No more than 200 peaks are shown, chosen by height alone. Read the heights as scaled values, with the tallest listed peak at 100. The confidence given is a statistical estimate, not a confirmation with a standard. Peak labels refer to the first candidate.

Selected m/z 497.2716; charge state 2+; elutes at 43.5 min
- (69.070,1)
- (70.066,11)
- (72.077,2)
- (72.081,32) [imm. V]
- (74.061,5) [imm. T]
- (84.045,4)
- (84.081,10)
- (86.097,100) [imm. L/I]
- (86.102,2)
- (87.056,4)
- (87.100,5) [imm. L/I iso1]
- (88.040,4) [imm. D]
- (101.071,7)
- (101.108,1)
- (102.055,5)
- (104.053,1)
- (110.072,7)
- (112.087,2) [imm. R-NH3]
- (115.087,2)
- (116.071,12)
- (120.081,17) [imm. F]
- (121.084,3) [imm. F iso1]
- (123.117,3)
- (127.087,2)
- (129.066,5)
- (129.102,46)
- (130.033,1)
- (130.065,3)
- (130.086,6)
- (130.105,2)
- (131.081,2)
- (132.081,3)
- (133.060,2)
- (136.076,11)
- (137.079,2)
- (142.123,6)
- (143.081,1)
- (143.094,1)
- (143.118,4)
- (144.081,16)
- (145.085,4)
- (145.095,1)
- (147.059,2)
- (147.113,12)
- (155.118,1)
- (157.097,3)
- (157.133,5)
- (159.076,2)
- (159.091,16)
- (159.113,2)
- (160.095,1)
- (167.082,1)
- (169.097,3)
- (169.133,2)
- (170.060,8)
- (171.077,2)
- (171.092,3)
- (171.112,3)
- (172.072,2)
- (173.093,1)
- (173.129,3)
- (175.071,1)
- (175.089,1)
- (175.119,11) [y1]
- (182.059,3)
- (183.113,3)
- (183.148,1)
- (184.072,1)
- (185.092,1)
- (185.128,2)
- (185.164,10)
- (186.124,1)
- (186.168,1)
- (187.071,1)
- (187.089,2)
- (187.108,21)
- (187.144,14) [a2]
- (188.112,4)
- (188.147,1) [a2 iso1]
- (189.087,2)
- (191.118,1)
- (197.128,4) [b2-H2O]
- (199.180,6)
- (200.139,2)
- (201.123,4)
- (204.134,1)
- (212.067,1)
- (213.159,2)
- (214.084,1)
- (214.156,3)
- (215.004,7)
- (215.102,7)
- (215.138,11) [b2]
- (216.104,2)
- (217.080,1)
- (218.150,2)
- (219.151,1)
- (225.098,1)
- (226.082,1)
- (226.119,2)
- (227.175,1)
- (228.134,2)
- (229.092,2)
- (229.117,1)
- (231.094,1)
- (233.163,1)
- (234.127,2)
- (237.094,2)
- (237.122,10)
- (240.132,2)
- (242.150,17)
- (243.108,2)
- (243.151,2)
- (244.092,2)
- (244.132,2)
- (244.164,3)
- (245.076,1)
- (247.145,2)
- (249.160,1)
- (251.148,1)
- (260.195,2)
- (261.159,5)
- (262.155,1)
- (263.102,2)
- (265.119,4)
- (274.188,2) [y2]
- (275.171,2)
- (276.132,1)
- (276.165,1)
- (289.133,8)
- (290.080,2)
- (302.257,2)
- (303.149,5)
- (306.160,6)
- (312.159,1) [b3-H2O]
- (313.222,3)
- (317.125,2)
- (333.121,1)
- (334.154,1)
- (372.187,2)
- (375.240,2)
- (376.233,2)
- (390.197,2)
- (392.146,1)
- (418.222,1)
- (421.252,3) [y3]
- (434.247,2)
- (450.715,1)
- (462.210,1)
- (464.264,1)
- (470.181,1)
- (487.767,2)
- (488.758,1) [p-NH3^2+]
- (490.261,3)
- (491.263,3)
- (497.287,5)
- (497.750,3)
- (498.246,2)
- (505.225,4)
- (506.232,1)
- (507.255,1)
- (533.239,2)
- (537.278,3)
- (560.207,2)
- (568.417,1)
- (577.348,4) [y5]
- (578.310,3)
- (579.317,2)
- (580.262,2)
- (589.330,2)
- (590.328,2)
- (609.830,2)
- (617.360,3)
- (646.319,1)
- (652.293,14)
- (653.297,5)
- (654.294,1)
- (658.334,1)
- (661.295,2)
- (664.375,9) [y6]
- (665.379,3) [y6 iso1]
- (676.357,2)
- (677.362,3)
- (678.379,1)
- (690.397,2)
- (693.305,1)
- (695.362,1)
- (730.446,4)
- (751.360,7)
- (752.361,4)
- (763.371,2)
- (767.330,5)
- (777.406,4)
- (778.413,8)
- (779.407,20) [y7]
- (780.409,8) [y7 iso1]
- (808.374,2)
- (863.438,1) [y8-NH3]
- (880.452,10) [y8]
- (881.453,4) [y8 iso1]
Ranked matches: {"ITDSGVFVR": "99%"}
PTMs: none
Mass error: -0.5 ppm
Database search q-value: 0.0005
Protein match: CYRIA/CYRIB Rac1 binding domain-containing protein (Esi_0063_0124, D7G5C5)
Position in protein: 269-277
Neutral mass: 992.529 Da
Residues whose order the peaks leave open: G5-V6

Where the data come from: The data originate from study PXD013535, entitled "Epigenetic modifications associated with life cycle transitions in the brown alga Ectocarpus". Organism of origin: Ectocarpus siliculosus. Sample conditions: strain: Ec32; material: histones from isolated nuclei; extract: acid-extracted histones, SDS-PAGE gel band, protease digest. enzyme=trypsin. Acquisition: HCD on Q Exactive HF-X.